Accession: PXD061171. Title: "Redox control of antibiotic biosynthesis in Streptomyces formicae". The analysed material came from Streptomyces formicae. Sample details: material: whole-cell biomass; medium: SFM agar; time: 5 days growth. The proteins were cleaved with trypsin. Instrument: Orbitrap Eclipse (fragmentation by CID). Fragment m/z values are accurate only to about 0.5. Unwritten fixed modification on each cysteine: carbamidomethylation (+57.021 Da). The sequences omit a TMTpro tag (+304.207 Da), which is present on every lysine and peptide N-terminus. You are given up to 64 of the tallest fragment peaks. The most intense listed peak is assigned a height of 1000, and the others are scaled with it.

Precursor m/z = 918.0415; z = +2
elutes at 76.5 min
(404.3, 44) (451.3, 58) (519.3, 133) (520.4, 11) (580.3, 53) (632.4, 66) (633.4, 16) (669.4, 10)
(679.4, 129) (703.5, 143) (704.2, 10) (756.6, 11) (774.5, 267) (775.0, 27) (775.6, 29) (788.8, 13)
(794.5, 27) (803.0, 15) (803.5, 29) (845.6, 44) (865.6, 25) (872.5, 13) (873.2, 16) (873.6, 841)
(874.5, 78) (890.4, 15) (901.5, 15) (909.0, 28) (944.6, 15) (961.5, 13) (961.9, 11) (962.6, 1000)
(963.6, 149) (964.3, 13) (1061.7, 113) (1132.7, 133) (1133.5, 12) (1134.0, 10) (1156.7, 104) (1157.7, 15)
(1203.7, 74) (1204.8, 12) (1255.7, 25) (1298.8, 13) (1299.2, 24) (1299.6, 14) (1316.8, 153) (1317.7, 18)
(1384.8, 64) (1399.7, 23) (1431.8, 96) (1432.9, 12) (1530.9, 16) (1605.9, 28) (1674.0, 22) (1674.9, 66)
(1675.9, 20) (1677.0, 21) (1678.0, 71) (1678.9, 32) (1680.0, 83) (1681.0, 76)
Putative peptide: VDLAAVPADVEK
ID confidence: confident, 99%
PTMs: only the fixed ones
Molecular formula: C70[13C]14H141N15[15N]4O25
Mass error: -0.7 ppm
Observed mass: 1834.068 Da
Order not fixed by the main ion series: none
Peak identities: 451.3 y1, 580.3 y2, 679.4 y3, 794.5 y4, 865.6 y5, 962.6 y6, 1061.7 y7, 1132.7 y8, 1203.7 y9, 1316.8 y10, 1431.8 y11, 404.3 b1, 519.3 b2, 632.4 b3, 703.5 b4, 774.5 b5, 873.6 b6, 1156.7 b9, 1255.7 b10, 1384.8 b11, 845.6 a6, 909.0 prec-H2O²⁺, 520.4 b2 M+1, 633.4 b3 M+1, 874.5 b6 M+1, 963.6 y6 M+1, 1157.7 b9 M+1, 1204.8 y9 M+1, 1317.7 y10 M+1, 1432.9 y11 M+1